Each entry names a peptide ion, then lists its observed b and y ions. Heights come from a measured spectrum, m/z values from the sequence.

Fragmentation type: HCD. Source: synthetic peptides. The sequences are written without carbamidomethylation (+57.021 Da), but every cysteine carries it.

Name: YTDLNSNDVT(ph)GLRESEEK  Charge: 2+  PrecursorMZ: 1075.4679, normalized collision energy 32
147.1128: 190 <y1>
265.1183: 210 <b2>
276.1554: 210 <y2>
380.1452: 819 <b3>
492.2300: 220 <y4>
493.2293: 170 <b4>
621.2726: 220 <y5>
694.3043: 120 <b6>
777.3737: 340 <y6>
885.8989: 280 <y15++>
890.4578: 160 <y7>
923.3741: 250 <b8>
947.4792: 999 <y8>
1543.6636: 160 <y13>

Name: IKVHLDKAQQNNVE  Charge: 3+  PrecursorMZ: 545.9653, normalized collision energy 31
148.0604: 569 <y1>
242.1863: 80 <b2>
247.1288: 100 <y2>
341.2547: 50 <b3>
417.7634: 10 <b7++>
478.3136: 70 <b4>
517.3113: 20 <b9++>
581.3406: 50 <b10++>
591.3977: 40 <b5>
638.3621: 200 <b11++>
695.3835: 999 <b12++>
706.4246: 50 <b6>
744.9177: 200 <b13++>
1033.6152: 20 <b9>
1161.6738: 10 <b10>

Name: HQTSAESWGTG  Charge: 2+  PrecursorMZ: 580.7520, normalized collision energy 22
177.0870: 470 <y2>
234.1084: 390 <y3>
266.1248: 110 <b2>
420.1878: 150 <y4>
454.2045: 30 <b4>
464.2014: 250 <b8++>
492.7121: 619 <b9++>
507.2198: 160 <y5>
525.2416: 120 <b5>
543.2360: 649 <b10++>
636.2624: 50 <y6>
654.2842: 519 <b6>
741.3162: 699 <b7>
927.3955: 999 <b8>
984.4170: 859 <b9>